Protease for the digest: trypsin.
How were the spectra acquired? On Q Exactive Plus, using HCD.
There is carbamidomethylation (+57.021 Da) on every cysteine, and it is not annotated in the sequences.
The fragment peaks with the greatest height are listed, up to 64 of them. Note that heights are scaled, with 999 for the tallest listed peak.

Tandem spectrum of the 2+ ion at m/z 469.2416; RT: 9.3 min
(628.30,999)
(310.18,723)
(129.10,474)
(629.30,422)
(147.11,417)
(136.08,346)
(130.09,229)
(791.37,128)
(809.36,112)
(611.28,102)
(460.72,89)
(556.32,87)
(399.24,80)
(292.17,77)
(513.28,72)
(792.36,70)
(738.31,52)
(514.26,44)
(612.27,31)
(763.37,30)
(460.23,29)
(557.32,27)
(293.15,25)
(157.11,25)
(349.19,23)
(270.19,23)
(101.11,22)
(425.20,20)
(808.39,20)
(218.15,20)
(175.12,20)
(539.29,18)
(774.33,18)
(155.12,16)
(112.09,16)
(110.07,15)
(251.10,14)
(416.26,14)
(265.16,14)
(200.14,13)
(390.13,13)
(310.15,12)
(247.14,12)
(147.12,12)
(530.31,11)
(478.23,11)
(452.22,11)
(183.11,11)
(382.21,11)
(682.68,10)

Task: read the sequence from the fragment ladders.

A precursor at m/z 469.2416 with charge 2+ means a neutral mass of 936.469 Da.

The y-ion series, read from the C-terminus, with a start of 19.018 (water plus a proton):
y1 147.11: +128.09 = K
y2 310.18: +163.07 = Y
y3 425.20: +115.02 = D
From the last y ion up to MH+: 512.28 = a gap, not read here

b ladder from the N-terminus, baseline proton = 1.007:
b2 270.19: +269.18 = perhaps L/I + R (order unknown)
b3 399.24: +129.05 = E
b4 513.28: +114.04 = N
b5 628.30: +115.02 = D
b6 791.37: +163.07 = Y
From the end of the b ladder to the whole peptide (MH+, less water): 128.10 = K

Combined: {269.18}ENDYK. These steps give only the mass of each gap.

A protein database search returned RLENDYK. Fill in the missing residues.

269.18: RL, 269.185 by calculation
Whole peptide: calculated 936.466 Da, measured 936.469.

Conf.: 0.99
Peak annotations: immonium K 101.11, immonium R-NH3 112.09, y1-H2O 129.10, y1-NH3 130.09, immonium Y 136.08, y1 147.11, b2 270.19, y2-H2O 292.17, y2-NH3 293.15, y2 310.18, b3-NH3 382.21, b3 399.24, y3 425.20, p-H2O++ 460.23, b4 513.28, b5-NH3 611.28, b5 628.30, y6-H2O 763.37, b6 791.37